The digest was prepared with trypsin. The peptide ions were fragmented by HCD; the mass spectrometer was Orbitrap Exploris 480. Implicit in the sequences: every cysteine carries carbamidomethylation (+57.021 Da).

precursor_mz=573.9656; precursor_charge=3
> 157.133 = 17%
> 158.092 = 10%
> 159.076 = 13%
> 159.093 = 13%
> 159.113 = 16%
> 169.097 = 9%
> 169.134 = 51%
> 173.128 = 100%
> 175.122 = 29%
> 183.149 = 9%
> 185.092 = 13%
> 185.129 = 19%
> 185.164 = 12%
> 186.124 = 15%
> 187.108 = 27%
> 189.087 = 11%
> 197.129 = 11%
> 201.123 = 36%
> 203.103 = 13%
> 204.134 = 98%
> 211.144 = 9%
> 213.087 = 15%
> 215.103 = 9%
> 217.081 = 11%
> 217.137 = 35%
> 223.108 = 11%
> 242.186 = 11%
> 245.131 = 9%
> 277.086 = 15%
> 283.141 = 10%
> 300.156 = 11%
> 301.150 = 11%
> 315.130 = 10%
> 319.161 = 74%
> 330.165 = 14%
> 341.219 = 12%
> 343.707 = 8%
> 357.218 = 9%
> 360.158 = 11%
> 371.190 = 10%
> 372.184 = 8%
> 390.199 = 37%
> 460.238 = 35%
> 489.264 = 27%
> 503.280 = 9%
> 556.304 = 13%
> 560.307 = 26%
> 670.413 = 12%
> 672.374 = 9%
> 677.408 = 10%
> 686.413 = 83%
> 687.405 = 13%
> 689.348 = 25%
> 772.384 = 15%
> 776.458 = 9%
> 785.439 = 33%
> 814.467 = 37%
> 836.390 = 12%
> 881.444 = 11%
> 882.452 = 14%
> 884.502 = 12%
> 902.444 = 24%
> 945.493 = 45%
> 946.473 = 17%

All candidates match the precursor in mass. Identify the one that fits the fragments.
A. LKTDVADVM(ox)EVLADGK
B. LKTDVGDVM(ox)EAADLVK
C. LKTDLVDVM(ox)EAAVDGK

C, sequence LKTDLVDVM(ox)EAAVDGK.

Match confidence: high
Peak labels: y2 (204.134), y3 (319.161), y5 (489.264), y6 (560.307), y7 (689.348), y8 (836.390), b2 (242.186), b6 (670.413), b7 (785.439), b8 (884.502), y2-H2O (186.124), y2-NH3 (187.108), y3-H2O (301.150), y8-CH4SO (772.384), int. TDL (330.165), int. EAAV (371.190)